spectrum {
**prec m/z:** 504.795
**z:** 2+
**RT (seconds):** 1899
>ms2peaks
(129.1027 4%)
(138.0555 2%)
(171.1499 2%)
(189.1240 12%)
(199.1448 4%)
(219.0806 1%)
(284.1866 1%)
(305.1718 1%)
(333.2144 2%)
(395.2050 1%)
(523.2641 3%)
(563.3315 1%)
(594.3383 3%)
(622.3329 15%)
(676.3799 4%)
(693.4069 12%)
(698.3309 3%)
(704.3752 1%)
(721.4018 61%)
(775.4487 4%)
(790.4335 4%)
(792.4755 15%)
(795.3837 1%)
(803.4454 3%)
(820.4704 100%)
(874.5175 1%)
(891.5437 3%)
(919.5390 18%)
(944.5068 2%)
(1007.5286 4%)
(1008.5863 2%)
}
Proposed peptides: {"KEHQVVVVA": 0.99}
Mods: none; Formula: C45H77N13O13; Intensity explained: 88%; Protein: Probable ATP-dependent RNA helicase DHX34 (DHX34, Q14147); Residues: 176-184; Organism: Homo sapiens; Neutral mass: 1007.575 Da; Order taken from the database: K1-H3
Peaks accounted for:
171.1499,int VV-CO
189.1240,y2
199.1448,int VV
395.2050,b3
523.2641,b4
594.3383,a5
622.3329,b5
693.4069,a6
704.3752,b6-NH3
721.4018,b6
792.4755,a7
803.4454,b7-NH3
820.4704,b7
891.5437,a8
919.5390,b8
1008.5863,prec

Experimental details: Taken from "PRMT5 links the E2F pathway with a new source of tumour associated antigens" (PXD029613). Sample origin: Homo sapiens. The sample: strain: HCT116; material: colon cancer cells. The peptides were not produced by a protease digestion step. The instrument used was Orbitrap Fusion Lumos.